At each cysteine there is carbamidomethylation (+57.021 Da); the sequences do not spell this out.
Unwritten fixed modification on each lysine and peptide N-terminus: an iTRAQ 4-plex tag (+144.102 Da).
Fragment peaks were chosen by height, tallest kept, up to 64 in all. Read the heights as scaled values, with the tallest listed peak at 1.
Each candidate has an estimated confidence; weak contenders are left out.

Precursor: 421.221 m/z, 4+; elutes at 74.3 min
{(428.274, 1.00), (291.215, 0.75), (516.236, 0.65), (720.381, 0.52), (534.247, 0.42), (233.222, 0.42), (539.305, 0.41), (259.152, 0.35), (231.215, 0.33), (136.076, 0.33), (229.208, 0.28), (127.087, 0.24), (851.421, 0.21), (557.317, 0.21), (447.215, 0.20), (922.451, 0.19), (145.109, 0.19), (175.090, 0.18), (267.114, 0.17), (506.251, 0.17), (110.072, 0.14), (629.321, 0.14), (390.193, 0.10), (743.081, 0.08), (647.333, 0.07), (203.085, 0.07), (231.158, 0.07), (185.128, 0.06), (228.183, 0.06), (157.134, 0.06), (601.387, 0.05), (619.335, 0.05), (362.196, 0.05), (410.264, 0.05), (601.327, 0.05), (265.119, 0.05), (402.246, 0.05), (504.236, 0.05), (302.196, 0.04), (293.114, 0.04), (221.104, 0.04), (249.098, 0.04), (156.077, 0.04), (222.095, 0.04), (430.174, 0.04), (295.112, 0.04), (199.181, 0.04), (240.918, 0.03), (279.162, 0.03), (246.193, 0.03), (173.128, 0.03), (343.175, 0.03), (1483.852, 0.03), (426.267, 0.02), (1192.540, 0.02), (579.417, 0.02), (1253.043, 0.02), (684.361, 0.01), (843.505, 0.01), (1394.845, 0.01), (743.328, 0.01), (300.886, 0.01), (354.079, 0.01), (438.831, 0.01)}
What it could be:
1. NMGSLIAMYEHK - 99%
Chemical formula: C68[13C]6H120N18[15N]2O20S2
Monoisotopic mass: 1680.8571 Da
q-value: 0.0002
Order not shown by the fragments: none
Fragment matches:
{(428.274, 1.00) <y2+>, (291.215, 0.75) <y1+>, (516.236, 0.65) <b4-H2O+>, (720.381, 0.52) <y4+>, (534.247, 0.42) <b4+>, (233.222, 0.42) <?>, (539.305, 0.41) <y3-H2O+>, (259.152, 0.35) <b1+>, (231.215, 0.33) <?>, (136.076, 0.33) <Y immonium>, (229.208, 0.28) <?>, (127.087, 0.24) <?>, (851.421, 0.21) <y5+>, (557.317, 0.21) <y3+>, (447.215, 0.20) <b3+>, (922.451, 0.19) <y6+>, (145.109, 0.19) <intact tag>, (175.090, 0.18) <internal AM-CO>, (267.114, 0.17) <internal MY-CO>, (506.251, 0.17) <a4+>, (110.072, 0.14) <H immonium>, (629.321, 0.14) <b5-H2O+>, (390.193, 0.10) <b2+>, (743.081, 0.08) <?>, (647.333, 0.07) <b5+>, (203.085, 0.07) <internal AM>, (231.158, 0.07) <a1+>, (185.128, 0.06) <internal IA>, (228.183, 0.06) <?>, (157.134, 0.06) <internal IA-CO>, (601.387, 0.05) <?>, (619.335, 0.05) <a5+>, (362.196, 0.05) <a2+>, (410.264, 0.05) <y2-H2O+>, (601.327, 0.05) <?>, (265.119, 0.05) <internal YE-CO>, (402.246, 0.05) <?>, (504.236, 0.05) <?>, (302.196, 0.04) <?>, (293.114, 0.04) <internal YE>, (221.104, 0.04) <?>, (249.098, 0.04) <?>, (156.077, 0.04) <?>, (222.095, 0.04) <?>, (430.174, 0.04) <internal YEH>, (295.112, 0.04) <internal MY>, (199.181, 0.04) <?>, (240.918, 0.03) <?>, (279.162, 0.03) <y3++>, (246.193, 0.03) <?>, (173.128, 0.03) <?>, (343.175, 0.03) <?>, (1483.852, 0.03) <?>, (426.267, 0.02) <?>, (1192.540, 0.02) <?>, (579.417, 0.02) <?>, (1253.043, 0.02) <?>, (684.361, 0.01) <?>, (843.505, 0.01) <?>, (1394.845, 0.01) <?>, (743.328, 0.01) <?>, (300.886, 0.01) <?>, (354.079, 0.01) <?>, (438.831, 0.01) <?>}

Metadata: The sample material stems from Neisseria gonorrhoeae. Recorded for this sample: material: cells; medium: GC agar; time: 20 h growth; extract: whole-cell lysate, tryptic peptides; itraq channels: reference strain ATCC 49226 (114) and three cephalosporin-resistant clinical isolates (115, 116, 117). Cleavage enzyme: trypsin. These spectra were measured on Q Exactive.